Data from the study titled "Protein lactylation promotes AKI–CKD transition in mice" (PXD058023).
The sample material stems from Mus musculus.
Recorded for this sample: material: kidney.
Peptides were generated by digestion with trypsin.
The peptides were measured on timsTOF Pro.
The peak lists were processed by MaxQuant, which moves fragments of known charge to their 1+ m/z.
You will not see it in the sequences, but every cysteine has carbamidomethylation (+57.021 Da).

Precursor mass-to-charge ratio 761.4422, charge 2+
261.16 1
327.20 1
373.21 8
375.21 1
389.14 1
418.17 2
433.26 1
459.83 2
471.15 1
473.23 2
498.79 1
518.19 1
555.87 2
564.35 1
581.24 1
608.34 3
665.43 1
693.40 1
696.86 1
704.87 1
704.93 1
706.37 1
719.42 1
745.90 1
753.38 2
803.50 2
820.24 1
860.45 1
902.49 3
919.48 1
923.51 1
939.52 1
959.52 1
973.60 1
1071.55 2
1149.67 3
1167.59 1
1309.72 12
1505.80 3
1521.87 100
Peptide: LVHK(+86.04)VMELLPEK, probability 0.40
Precursor neutral mass: 1520.870 Da
Fragment assignments: 373.21 y3, 1309.72 y10, 564.35 b4, 923.51 b7, 1149.67 b9, 1521.87 precursor